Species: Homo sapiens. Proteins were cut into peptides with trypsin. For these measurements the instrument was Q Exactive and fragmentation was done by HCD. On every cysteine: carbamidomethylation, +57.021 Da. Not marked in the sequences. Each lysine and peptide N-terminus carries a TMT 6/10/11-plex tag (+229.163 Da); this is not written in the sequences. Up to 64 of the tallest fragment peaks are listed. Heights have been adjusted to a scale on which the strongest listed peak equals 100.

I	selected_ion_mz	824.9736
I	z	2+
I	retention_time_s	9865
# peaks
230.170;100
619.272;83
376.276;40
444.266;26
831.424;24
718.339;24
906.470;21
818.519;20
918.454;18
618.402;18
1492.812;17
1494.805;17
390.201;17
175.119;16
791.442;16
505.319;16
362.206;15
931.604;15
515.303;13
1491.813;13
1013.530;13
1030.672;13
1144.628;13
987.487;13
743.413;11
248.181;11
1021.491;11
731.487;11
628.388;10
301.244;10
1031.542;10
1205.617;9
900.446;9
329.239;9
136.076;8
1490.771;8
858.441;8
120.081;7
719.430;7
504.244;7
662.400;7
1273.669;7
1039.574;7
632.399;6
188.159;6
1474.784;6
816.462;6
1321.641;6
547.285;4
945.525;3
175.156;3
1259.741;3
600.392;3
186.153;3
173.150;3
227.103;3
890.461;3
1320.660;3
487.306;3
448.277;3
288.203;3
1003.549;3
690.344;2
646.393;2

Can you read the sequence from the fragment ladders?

Precursor neutral mass is 1647.933 Da (m/z 824.9736, charge state 2+).

Beginning at water plus a proton (19.018), read the y ions from the C-terminus:
y1 376.276: +357.258 = K(+229.16)
y2 505.319: +129.043 = E
y3 618.402: +113.083 = L/I
y4 731.487: +113.085 = L/I
y5 818.519: +87.032 = S
y6 931.604: +113.085 = L/I
y7 1030.672: +99.068 = V
y9 1259.741: +229.069 = a gap (could be D + N, in either order)
End of the y ladder to MH+: 389.20 = C(+57.02) with the terminal +229.16

b-ion ladder, read starting at the N-terminus, from a single proton (1.007):
b1 390.201: +389.194 = C(+57.02) with the terminal +229.16
b2 504.244: +114.043 = N
b3 619.272: +115.028 = D
b4 718.339: +99.067 = V
b5 831.424: +113.085 = L/I
b6 918.454: +87.030 = S
b7 1031.542: +113.088 = L/I
b8 1144.628: +113.086 = L/I
b9 1273.669: +129.041 = E
From: last b ion; to: whole peptide (MH+ - H2O); difference: 357.26 = K(+229.16)

The sequence assigned to this spectrum is CNDVLSLLEK, and its computed mass is 1647.927 Da. Caveat: nothing in these steps tells L from I.

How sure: almost certain, 99%
Fragment ions: cleaved tag (230.170) | a1 (362.206) | y1 (376.276) | b1 (390.201) | y2-18 (487.306) | b2 (504.244) | y2 (505.319) | y3-18 (600.392) | y3 (618.402) | b3 (619.272) | a4 (690.344) | b4 (718.339) | y4 (731.487) | prec-17^2 (816.462) | y5 (818.519) | b5 (831.424) | a6 (890.461) | b6-18 (900.446) | b6 (918.454) | y6 (931.604) | a7 (1003.549) | b7-18 (1013.530) | y7 (1030.672) | b7 (1031.542) | b8 (1144.628) | y9 (1259.741) | b9 (1273.669)